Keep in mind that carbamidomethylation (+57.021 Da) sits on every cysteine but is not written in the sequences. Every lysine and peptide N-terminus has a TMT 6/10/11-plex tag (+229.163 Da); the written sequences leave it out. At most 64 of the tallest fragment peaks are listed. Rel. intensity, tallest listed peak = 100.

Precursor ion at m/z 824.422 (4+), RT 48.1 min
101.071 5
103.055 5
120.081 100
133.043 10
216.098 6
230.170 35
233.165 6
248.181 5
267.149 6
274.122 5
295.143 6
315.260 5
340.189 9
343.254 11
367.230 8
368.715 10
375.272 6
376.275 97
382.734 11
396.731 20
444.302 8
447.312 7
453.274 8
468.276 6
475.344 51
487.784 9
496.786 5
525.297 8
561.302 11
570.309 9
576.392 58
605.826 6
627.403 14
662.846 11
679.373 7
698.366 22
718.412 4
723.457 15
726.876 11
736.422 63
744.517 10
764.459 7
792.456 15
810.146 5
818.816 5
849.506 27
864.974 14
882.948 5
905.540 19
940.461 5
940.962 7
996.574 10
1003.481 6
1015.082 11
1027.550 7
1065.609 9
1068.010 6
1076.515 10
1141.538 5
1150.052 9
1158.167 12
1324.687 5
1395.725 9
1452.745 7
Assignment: HTGPGILSM[+15.9949]ANAGPNTN[+0.9840]GSQFFLCTVK
Posterior probability: 95%
PTMs: oxidation on M9 and deamidation on N17; Elemental formula: C138[13C]8H230N36[15N]2O44S2; Calculated monoisotopic mass: 3293.6579 Da; Share of listed intensity explained: 82%; Bond coverage: 21 of 26; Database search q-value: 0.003; From protein: Peptidyl-prolyl cis-trans isomerase (F5ANJ0); Position in protein: 92-118; Order not shown by the fragments: P4-G5, P14-T16, G18-Q20
Interpreted peaks: 101.071 Q immonium, 120.081 F immonium, 133.043 C(cam) immonium, 216.098 NT internal, 230.170 whole tag, 267.149 FF-28 internal, 274.122 LC internal, 295.143 FF internal, 340.189 b(5)(2+), 367.230 b(1), 368.715 y(4)(2+), 376.275 y(1), 396.731 b(6)(2+), 453.274 b(7)(2+), 468.276 b(2), 475.344 y(2), 487.784 b(8)-18(2+), 496.786 b(8)(2+), 525.297 b(3), 561.302 b(9)-18(2+), 570.309 b(9)(2+), 576.392 y(3), 605.826 b(10)(2+), 662.846 b(11)(2+), 679.373 b(5), 698.366 b(12)(2+), 718.412 y(4)-18, 726.876 b(13)(2+), 736.422 y(4), 764.459 a(6), 792.456 b(6), 849.506 y(5), 882.948 b(16)(2+), 905.540 b(7), 940.461 b(17)(2+), 940.962 b(17)(2+) iso1, 996.574 y(6), 1003.481 b(19)-18(2+), 1068.010 b(20)-17(2+), 1076.515 b(20)(2+), 1141.538 b(21)-17(2+), 1150.052 b(21)(2+), 1324.687 b(11), 1395.725 b(12), 1452.745 b(13)

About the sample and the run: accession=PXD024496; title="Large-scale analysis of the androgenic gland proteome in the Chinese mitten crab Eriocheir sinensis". Material from Eriocheir sinensis was analysed. Recorded for this sample: material: androgenic gland. The protease used was trypsin. Spectra from Q Exactive HF, fragmentation method HCD.